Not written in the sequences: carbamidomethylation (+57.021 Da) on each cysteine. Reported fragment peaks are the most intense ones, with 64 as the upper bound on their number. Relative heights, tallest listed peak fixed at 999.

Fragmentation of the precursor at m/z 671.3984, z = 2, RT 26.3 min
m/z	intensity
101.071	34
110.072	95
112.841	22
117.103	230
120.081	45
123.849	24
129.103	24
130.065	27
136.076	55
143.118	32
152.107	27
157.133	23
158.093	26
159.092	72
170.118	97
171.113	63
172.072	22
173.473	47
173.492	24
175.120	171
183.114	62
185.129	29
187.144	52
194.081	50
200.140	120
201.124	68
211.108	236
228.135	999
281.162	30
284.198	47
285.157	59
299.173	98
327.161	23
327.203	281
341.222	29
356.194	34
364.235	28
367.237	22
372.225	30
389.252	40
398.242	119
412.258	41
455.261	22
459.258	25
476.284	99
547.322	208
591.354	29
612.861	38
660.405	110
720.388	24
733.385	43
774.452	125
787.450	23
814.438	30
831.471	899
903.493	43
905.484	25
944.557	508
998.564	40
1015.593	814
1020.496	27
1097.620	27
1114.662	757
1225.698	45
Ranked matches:
* VQVALGNIASK(+86.04)R, probable
Modified residues: hydroxyisobutyrylation on K11 | Theoretical neutral mass: 1340.7776 Da | Error: +3.5 ppm | Matched intensity: 82% | Backbone bonds with an ion: 10 of 11 | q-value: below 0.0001 | Protein's organism: Mus musculus | Neutral mass: 1340.782 Da
Assignments: {"101.071": "immonium Q", "143.118": "internal VA-CO", "157.133": "internal AL-CO", "158.093": "y1-NH3", "171.113": "internal VA", "172.072": "internal GN", "175.120": "y1", "185.129": "internal AL", "200.140": "a2", "211.108": "b2-NH3", "228.135": "b2", "284.198": "internal VAL", "285.157": "internal LGN", "299.173": "internal QVA", "327.203": "b3", "341.222": "internal VALG", "356.194": "internal ALGN", "372.225": "y2-NH3", "389.252": "y2", "398.242": "b4", "412.258": "internal QVAL", "459.258": "y3-NH3", "476.284": "y3", "547.322": "y4", "612.861": "y11-H2O++", "660.405": "y5", "774.452": "y6", "814.438": "y7-NH3", "831.471": "y7", "944.557": "y8", "998.564": "y9-NH3", "1015.593": "y9", "1114.662": "y10", "1225.698": "y11-NH3"}

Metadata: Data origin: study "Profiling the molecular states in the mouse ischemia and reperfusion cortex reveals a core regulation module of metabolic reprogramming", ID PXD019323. Sample species: Mus musculus. Digestion enzyme: trypsin. The instrument in this experiment was Q Exactive Plus; ions were fragmented by HCD.